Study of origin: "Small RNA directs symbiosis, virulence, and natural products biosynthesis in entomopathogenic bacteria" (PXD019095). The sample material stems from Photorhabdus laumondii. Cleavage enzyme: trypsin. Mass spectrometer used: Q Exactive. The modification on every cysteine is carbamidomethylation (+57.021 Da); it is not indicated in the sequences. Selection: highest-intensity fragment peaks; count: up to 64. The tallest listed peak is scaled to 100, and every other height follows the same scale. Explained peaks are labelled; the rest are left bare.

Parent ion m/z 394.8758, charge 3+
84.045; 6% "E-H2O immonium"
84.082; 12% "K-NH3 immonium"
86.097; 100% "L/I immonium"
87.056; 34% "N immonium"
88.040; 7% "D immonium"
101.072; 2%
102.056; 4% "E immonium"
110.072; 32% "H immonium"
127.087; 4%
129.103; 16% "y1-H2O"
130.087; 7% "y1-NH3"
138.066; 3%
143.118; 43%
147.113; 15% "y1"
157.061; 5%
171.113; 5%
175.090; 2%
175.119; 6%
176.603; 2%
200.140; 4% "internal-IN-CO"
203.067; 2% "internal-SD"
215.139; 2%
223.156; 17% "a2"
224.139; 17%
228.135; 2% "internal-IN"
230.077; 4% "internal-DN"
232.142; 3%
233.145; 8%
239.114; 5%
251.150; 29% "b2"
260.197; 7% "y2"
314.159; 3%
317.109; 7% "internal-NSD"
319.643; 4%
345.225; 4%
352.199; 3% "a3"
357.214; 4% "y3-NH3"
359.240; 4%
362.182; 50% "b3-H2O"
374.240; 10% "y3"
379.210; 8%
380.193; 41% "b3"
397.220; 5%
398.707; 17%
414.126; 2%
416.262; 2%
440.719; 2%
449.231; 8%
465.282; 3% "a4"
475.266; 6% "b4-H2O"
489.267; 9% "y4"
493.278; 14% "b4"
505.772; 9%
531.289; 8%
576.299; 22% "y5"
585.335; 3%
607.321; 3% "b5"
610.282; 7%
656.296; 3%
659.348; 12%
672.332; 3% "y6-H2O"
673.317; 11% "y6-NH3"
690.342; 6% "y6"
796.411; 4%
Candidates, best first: {"HIEINSDNLK": 0.99}
Modified residues: none | Calculated mass: 1181.6041 Da | Mass error: +1.3 ppm | Explained intensity: 70% | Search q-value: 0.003 | Protein: Lon protease (lon, A0A6L9JIZ3) | Protein positions: 567-576 | Precursor neutral mass: 1181.606 Da | Order not shown by the fragments: H1-I2